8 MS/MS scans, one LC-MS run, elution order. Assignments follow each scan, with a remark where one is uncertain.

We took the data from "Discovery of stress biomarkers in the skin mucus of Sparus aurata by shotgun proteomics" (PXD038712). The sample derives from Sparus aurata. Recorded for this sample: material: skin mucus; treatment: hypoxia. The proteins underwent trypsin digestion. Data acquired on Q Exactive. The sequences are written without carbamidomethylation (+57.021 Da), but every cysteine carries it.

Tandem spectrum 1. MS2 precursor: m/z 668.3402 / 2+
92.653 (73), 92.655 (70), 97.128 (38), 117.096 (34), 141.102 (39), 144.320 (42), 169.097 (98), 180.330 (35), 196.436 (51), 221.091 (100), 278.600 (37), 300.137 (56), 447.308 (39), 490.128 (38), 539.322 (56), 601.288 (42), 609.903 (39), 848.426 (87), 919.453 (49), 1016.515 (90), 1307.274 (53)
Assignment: YGVPAMVQSQQK (probable, 90%)
Identified fragments: 221.091: b2; 300.137: PAM internal; 601.288: b6-H2O; 848.426: y7; 919.453: y8; 1016.515: y9

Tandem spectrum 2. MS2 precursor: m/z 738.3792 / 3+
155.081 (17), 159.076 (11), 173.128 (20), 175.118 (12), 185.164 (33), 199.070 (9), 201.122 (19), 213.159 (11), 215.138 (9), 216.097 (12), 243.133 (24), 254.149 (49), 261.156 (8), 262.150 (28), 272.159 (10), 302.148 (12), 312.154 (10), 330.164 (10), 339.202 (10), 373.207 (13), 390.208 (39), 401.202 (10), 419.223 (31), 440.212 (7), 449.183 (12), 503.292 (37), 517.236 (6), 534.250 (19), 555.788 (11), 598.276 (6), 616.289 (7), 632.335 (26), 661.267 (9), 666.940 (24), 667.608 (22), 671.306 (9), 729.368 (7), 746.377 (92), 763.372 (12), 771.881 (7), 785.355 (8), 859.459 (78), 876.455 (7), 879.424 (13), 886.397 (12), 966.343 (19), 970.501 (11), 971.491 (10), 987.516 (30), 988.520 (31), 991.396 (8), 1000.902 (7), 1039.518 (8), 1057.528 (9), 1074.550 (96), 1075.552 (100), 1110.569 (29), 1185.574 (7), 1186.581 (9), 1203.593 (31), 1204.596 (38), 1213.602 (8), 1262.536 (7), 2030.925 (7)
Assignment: VGVTVSQTTTEPHLLESCVR (probable, 90%)
Identified fragments: 175.118: y1; 339.202: b4-H2O; 555.788: y9^2; 763.372: y6; 771.881: y13^2; 876.455: y7; 879.424: y15^2; 1057.528: y19^2; 1110.569: y9
Probably mixed in: ASLESQLNEIQSR/2 at m/z 737.88, with 159.076: b2; 262.150: y2; 272.159: b3; 390.208: y3; 401.202: b4; 503.292: y4; 616.289: b6; 632.335: y5; 746.377: y6; 859.459: y7; 987.516: y8; 1074.550: y9; 1203.593: y10; 1213.602: b11

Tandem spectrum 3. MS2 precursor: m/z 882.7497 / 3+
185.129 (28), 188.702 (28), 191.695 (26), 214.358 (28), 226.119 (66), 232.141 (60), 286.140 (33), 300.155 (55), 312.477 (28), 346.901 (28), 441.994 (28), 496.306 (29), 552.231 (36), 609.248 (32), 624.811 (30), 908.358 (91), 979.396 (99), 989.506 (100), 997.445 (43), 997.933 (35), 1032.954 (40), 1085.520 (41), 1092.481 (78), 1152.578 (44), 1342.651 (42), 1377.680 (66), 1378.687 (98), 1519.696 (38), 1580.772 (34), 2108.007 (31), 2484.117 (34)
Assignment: LGEVALAYAQAGCHIIAPSDMMDGR (probable, 90%)
Identified fragments: 232.141: y2; 286.140: GEV internal; 300.155: b3; 609.248: y5; 908.358: y8; 979.396: y9; 1092.481: y10

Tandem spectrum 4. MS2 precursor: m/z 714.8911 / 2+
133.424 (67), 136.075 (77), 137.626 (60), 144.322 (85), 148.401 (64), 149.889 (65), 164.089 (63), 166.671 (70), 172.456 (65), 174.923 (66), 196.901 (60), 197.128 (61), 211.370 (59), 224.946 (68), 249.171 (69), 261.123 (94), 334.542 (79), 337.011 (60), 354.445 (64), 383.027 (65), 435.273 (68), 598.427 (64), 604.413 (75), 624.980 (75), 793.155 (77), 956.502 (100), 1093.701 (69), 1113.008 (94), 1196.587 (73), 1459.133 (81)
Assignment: YPVLGEYYALLK (uncertain, 60%)
Identified fragments: 136.075: imm(Y); 261.123: b2; 956.502: y8

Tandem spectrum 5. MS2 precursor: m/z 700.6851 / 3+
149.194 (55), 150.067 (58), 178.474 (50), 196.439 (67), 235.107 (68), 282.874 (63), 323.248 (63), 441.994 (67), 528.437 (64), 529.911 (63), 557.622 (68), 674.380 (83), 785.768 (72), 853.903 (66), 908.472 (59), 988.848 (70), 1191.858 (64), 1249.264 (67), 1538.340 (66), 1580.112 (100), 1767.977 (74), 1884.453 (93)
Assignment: SFANTLVDICAYAGSGNVLK (uncertain, 60%)
Identified fragments: 235.107: b2; 674.380: y7; 908.472: y9

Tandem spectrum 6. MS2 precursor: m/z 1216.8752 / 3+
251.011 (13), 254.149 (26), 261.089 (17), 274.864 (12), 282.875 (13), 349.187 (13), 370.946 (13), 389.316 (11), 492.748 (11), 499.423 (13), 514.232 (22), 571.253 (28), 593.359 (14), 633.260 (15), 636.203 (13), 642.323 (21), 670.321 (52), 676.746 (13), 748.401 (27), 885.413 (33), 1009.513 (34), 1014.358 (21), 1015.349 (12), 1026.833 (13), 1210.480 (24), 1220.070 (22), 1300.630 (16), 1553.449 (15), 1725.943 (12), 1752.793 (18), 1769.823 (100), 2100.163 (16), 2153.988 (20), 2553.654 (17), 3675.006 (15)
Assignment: CWSSDTYNPVPGVMEGVPSGNNYQGGFGTQLMAK (uncertain, 60%)
Identified fragments: 254.149: VPG internal; 261.089: ME internal; 349.187: y3; 514.232: PGVME internal; 571.253: PGVMEG internal; 633.260: PSGNNY internal; 636.203: b5; 748.401: y7; 885.413: y17^2; 1009.513: y10; 1014.358: b8; 1210.480: b10; 1220.070: y24^2; 1300.630: y12; 1752.793: y17-NH3; 1769.823: y17

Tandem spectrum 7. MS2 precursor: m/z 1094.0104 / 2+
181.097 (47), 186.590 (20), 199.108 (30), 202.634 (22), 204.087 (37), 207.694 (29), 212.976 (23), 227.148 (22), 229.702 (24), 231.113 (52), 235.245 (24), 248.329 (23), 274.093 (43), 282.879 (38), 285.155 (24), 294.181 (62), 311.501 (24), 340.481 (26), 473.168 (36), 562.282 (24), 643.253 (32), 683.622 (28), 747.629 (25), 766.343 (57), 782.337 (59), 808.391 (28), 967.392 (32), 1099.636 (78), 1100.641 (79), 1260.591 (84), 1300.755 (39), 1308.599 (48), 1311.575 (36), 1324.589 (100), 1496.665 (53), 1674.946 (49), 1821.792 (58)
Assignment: FTMPTITAPNISM[+15.9949]PEMDFK (outside chance, 30%) / FTMPTITAPNISMPEM[+15.9949]DFK (outside chance, 25%)
The site of the modification is ambiguous.
Identified fragments for the leading candidate: 231.113: b2-H2O; 294.181: y2; 473.168: PEMD internal; 766.343: y6; 1260.591: y11-CH4SO; 1324.589: y11; 1496.665: y13

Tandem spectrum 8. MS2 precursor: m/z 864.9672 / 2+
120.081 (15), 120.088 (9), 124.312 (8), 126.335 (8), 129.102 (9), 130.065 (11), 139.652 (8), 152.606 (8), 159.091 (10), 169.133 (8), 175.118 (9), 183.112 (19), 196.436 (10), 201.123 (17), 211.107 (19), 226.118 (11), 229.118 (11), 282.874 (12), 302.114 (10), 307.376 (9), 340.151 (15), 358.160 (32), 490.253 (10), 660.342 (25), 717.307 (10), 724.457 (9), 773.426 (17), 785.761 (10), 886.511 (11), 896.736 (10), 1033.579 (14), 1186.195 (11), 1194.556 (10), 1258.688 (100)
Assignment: EVELPGAFILGAAGAASR (probable, 90%)
Identified fragments: 120.081: imm(F); 175.118: y1; 201.123: a2; 211.107: b2-H2O; 226.118: PGA internal; 229.118: b2; 340.151: b3-H2O; 358.160: b3; 660.342: y8; 773.426: y9; 886.511: y10; 1033.579: y11; 1258.688: y14